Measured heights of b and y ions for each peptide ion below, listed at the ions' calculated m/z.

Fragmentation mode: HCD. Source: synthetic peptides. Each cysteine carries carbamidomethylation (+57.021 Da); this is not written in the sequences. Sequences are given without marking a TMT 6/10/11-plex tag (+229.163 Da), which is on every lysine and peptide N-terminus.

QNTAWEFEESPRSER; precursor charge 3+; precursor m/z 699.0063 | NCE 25
[120.081:0.15] immonium F
[175.119:0.82] y1
[304.162:0.04] y2
[358.229:0.17] b1
[366.193:0.93] y6²⁺
[391.194:0.08] y3
[430.715:0.78] y7²⁺
[472.272:0.06] b2
[495.236:0.05] y8²⁺
[568.770:0.89] y9²⁺
[573.319:0.13] b3
[633.291:0.04] y10²⁺
[644.347:0.63] y5
[731.379:0.05] y6
[812.374:0.08] y13²⁺
[830.436:0.32] b5
[852.913:0.13] b12²⁺
[869.395:0.29] y14²⁺
[896.429:0.04] b13²⁺
[959.478:0.57] b6
[960.950:1.00] b14²⁺
[1106.547:0.06] b7
[1235.589:0.19] b8
[1364.632:0.19] b9
[1451.655:0.03] y11

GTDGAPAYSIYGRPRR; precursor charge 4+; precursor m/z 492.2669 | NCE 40
[175.119:0.50] y1
[287.192:0.05] b1
[388.239:0.08] b2
[402.733:0.03] y6²⁺
[428.273:0.04] y3
[445.914:0.02] y11³⁺
[459.275:0.03] y7²⁺
[502.791:0.12] y8²⁺
[503.266:0.69] b3
[560.288:1.00] b4
[584.323:0.19] y9²⁺
[619.841:0.21] y10²⁺
[631.325:0.48] b5
[668.368:0.10] y11²⁺
[728.378:0.05] b6
[799.415:0.04] b7
[804.459:0.01] y6
[1162.594:0.03] b10

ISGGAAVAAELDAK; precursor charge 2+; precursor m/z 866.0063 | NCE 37
[343.254:0.39] b1
[376.276:0.32] y1
[430.286:0.15] b2
[447.313:1.00] y2
[487.308:0.08] b3
[544.329:0.15] b4
[562.340:0.17] y3
[615.366:0.28] b5
[675.424:0.16] y4
[686.403:0.43] b6
[785.472:0.31] b7
[804.466:0.09] y5
[856.509:0.23] b8
[875.504:0.13] y6
[927.546:0.12] b9
[946.541:0.21] y7
[1045.609:0.07] y8
[1056.589:0.13] b10
[1116.646:0.06] y9
[1169.673:0.04] b11
[1187.683:0.02] y10
[1244.705:0.02] y11
[1284.700:0.14] b12
[1301.726:0.03] y12
[1388.758:0.10] y13

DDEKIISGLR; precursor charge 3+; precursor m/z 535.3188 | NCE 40
[175.119:1.00] y1
[288.203:0.03] y2
[345.197:0.25] b1
[432.257:0.19] y4
[460.224:0.50] b2
[473.766:0.58] b4²⁺
[508.345:0.15] y7²⁺
[530.308:0.68] b5²⁺
[545.341:0.18] y5
[572.866:0.59] y8²⁺
[586.850:0.39] b6²⁺
[589.267:0.14] b3
[630.380:0.58] y9²⁺
[658.425:0.10] y6
[658.877:0.57] b8²⁺
[715.419:0.43] b9²⁺

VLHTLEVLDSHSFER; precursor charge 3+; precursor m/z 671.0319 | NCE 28
[175.119:0.37] y1
[290.194:0.08] b3²⁺
[329.239:0.05] b1
[340.718:0.40] b4²⁺
[381.680:0.11] y6²⁺
[397.260:0.17] b5²⁺
[439.194:0.05] y7²⁺
[442.323:0.09] b2
[461.782:1.00] b6²⁺
[495.736:0.07] y8²⁺
[511.316:0.67] b7²⁺
[538.262:0.11] y4
[545.270:0.07] y9²⁺
[567.858:0.11] b8²⁺
[579.382:0.08] b3
[609.791:0.05] y10²⁺
[625.371:0.16] b9²⁺
[666.333:0.09] y11²⁺
[675.321:0.09] y5
[680.429:0.07] b4
[762.353:0.25] y6
[877.380:0.39] y7
[918.988:0.15] b14²⁺
[922.556:0.07] b6
[990.464:0.31] y8
[1089.532:0.12] y9
[1218.575:0.19] y10